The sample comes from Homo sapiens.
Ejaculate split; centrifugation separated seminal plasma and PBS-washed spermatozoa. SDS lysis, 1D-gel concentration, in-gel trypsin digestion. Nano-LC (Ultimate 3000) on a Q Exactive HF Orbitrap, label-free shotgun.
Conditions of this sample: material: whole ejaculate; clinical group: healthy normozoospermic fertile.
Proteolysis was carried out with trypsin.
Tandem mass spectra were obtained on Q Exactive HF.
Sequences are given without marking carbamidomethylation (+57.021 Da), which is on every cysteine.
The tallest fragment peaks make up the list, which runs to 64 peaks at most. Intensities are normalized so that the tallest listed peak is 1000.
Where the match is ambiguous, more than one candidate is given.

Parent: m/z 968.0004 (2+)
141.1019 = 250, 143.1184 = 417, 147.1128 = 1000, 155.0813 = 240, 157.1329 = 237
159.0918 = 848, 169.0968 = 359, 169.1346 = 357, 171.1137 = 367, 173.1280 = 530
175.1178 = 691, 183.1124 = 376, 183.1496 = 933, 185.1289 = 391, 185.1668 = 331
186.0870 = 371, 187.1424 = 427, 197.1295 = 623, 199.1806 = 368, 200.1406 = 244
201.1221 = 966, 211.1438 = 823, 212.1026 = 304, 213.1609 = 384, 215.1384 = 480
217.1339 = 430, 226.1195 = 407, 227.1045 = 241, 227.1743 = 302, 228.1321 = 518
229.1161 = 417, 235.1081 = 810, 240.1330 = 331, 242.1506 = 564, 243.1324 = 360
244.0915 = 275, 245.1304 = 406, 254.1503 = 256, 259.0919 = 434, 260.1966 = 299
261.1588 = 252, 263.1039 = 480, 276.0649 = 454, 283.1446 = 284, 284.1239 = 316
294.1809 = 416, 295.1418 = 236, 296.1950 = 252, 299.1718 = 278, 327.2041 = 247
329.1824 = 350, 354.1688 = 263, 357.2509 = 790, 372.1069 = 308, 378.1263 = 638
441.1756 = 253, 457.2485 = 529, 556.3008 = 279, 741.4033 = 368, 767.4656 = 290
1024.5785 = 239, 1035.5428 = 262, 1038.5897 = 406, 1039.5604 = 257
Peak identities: 147.11 [y1] | 235.11 [a2] | 263.10 [b2] | 294.18 [y2] | 378.13 [b3] | 457.25 [y3] | 741.40 [y6] | 1038.59 [y9]
Assignment: DFDAATYLALINAVYFK - 90%
Mods: none
Molecular formula: C93H135N19O26
Intensity explained: 17%
Bond coverage: 7 of 16
Protein's organism: Homo sapiens
Measured neutral mass: 1933.986 Da
Stretches of unproven order: D1-F2, A4-L8, A9-I11, N12-V14